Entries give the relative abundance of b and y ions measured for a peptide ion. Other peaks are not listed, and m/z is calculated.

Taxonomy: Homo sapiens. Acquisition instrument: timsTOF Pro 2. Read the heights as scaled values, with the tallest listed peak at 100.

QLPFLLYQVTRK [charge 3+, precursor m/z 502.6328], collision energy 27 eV
454.272	44	y7++
503.330	21	y4
584.348	23	y9++
631.389	4	y5
632.874	100	y10++
794.452	37	y6
907.536	23	y7
1020.620	19	y8

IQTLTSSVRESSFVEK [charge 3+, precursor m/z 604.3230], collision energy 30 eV
242.150	25	b2
276.155	21	y2
343.198	15	b3
456.282	14	b4
491.254	24	y8++
540.788	20	y9++
557.329	22	b5
584.304	25	y10++
609.324	6	y5
627.820	18	y11++
678.344	38	y12++
696.356	15	y6
731.393	17	b7
734.886	10	y13++
785.410	100	y14++
825.399	17	y7
849.439	38	y15++
1167.600	24	y10
1355.680	9	y12

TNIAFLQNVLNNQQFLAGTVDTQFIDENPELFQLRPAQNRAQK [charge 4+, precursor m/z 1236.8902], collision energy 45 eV
329.182	60	b3
400.219	100	b4
547.287	39	b5
660.372	61	b6
788.430	15	b7
898.500	94	y15++
902.473	45	b8
1001.541	27	b9
1114.625	34	b10
1207.632	65	y20++
1228.668	37	b11
1271.662	65	y21++
1508.268	55	y26++
1543.786	47	y27++

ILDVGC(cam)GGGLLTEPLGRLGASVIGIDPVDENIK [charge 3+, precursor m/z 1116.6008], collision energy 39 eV
829.387	36	b9
929.457	58	y8
942.471	64	b10
1032.078	56	y20++
1042.542	51	y9
1055.555	49	b11
1096.600	40	y21++
1099.563	62	y10
1125.120	100	b23++
1147.124	55	y22++
1203.666	53	y23++
1210.172	66	b25++
1285.646	8	b13
1425.755	27	y28++
1454.266	43	y29++

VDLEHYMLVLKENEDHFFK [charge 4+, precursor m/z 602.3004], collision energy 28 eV
441.250	51	y3
468.714	77	y7++
578.309	68	y4
597.283	100	y9++
653.825	67	y10++
693.336	50	y5
703.359	62	y11++
757.352	45	b6
759.901	90	y12++
822.378	22	y6
825.421	80	y13++
906.953	37	y14++
936.421	16	y7
1001.476	13	b8
1040.004	54	y16++
1065.464	40	y8
1100.544	35	b9
1518.795	6	y12

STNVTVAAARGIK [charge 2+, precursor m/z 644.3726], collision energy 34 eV
303.130	47	b3
402.198	36	b4
473.319	21	y4
503.246	31	b5
544.357	43	y5
602.314	11	b6
615.394	37	y6
673.352	38	b7
686.431	100	y7
785.499	25	y8
886.547	60	y9
985.615	27	y10
1028.548	21	b11
1099.658	33	y11
1141.632	25	b12

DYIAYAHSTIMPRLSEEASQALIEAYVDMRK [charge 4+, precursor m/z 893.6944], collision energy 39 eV
279.098	74	b2
392.182	100	b3
434.254	68	y3
441.729	74	y7++
463.219	78	b4
506.250	59	y8++
549.281	57	y4
562.792	66	y9++
568.275	72	b10++
619.334	32	y10++
626.282	74	b5
648.350	56	y5
697.319	19	b6
718.882	78	y12++
797.917	29	y14++
811.413	92	y6
816.914	74	b14++
834.378	55	b7
882.450	78	y7
921.410	28	b8
924.951	63	b16++
926.959	57	y16++
989.472	15	b17++
1011.493	29	y8
1022.458	34	b9
1024.991	44	b18++
1124.577	14	y9
1132.536	44	b20++
1153.594	47	y20++
1168.055	92	b21++
1224.597	97	b22++
1237.661	57	y10
1266.582	44	b11
1275.656	47	y22++
1281.139	34	b23++
1345.660	25	b24++
1381.179	5	b25++

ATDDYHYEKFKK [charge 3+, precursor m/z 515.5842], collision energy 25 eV
422.276	28	y3
490.272	30	y7++
571.803	33	y8++
629.317	28	y9++
686.830	100	y10++
737.354	58	y11++
842.477	17	y6
866.332	44	b7
979.536	30	y7

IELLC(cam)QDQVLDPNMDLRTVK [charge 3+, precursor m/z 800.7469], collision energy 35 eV
243.134	38	b2
356.218	86	b3
366.224	51	y6++
469.302	44	b4
537.292	93	y9++
594.806	87	y10++
629.333	31	b5
651.348	42	y11++
757.391	60	b6
822.425	48	y14++
862.482	21	y7
872.418	26	b7
886.454	47	y15++
966.469	100	y16++
1000.477	27	b8
1023.011	57	y17++
1073.577	21	y9
1079.553	76	y18++
1099.545	83	b9
1127.564	47	b19++
1188.604	21	y10
1327.656	15	b11
1400.757	16	y12